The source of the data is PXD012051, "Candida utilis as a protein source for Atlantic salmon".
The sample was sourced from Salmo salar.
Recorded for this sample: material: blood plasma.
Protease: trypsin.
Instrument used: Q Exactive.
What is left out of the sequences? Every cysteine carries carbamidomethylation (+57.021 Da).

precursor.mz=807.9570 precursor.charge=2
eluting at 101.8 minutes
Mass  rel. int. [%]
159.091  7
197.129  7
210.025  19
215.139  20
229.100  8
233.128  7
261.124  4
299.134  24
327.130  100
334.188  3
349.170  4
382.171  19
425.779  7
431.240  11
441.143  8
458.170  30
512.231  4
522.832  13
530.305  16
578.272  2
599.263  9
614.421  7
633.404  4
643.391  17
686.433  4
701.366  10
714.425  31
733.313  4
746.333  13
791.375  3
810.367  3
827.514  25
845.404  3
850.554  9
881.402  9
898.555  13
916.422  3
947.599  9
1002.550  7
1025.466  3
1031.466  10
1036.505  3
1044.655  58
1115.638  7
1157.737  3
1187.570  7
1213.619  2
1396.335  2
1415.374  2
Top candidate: [Formyl]-SNPMLPPHVVLAIAK (85%)
Molecular formula: C74H123N19O19S | Calculated monoisotopic mass: 1613.8963 Da | Share of listed intensity explained: 55% | Bonds covered: 6 of 14 | Residues whose order the peaks leave open: S1-P3, H8-V9, V10-K15
Annotated peaks: 614.421 y6, 850.554 y8 +HV, 425.779 y8++, 947.599 y9 +P, 1044.655 y10 +P, 522.832 y10++, 1157.737 y11 +L, 327.130 b3 +[Formyl]-SNP, 458.170 b4 +M, 441.143 b4-NH3, 299.134 a3, 229.100 internal-PM, 334.188 internal-PHV, 431.240 internal-PPHV, 530.305 internal-PPHVV, 643.391 internal-PPHVVL